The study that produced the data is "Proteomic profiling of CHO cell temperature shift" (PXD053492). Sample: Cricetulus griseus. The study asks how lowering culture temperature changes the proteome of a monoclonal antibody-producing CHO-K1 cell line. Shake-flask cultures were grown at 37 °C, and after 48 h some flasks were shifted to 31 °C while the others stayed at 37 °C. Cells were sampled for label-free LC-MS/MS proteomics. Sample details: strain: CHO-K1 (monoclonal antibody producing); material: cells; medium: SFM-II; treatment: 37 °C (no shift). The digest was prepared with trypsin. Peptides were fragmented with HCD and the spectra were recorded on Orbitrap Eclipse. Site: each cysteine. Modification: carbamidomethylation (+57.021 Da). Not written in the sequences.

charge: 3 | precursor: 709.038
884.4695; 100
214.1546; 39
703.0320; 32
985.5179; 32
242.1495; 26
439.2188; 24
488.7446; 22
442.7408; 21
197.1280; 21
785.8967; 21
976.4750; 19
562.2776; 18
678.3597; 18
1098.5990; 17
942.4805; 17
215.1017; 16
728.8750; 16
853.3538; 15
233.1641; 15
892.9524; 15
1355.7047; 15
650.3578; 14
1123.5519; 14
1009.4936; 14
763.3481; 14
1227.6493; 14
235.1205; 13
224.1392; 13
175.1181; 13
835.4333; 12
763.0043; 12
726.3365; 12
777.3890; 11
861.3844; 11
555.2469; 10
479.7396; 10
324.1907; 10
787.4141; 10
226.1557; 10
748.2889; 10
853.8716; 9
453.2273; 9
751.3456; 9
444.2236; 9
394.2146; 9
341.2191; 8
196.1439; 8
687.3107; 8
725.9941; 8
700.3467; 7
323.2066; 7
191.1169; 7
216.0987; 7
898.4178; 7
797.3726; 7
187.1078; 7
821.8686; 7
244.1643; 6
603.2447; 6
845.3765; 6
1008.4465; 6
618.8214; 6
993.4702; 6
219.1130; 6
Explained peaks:
175.12 → y1
650.36 → y5
787.41 → y6
394.21 → y6(2+)
884.47 → y7
442.74 → y7(2+)
985.52 → y8
1098.60 → y9
1227.65 → y10
1355.70 → y12
678.36 → y12(2+)
728.88 → y13(2+)
785.90 → y14(2+)
835.43 → y15(2+)
892.95 → y16(2+)
942.48 → y17(2+)
242.15 → b2
341.22 → b3
777.39 → y14-NH3(2+)
224.14 → b2-H2O
323.21 → b3-H2O
324.19 → b3-NH3
439.22 → b4-NH3
1009.49 → b10-H2O
1123.55 → b11-NH3
214.15 → a2
703.03 → precursor-H2O(3+)
187.11 → int VD-CO
215.10 → int VD
216.10 → int NT
Peptide candidates: {"QLVDVNTGAELTPHQTFVR": "99%"}
Explained intensity: 62%; Order not shown by the fragments: Q1-L2, G8-A9, Q15-V18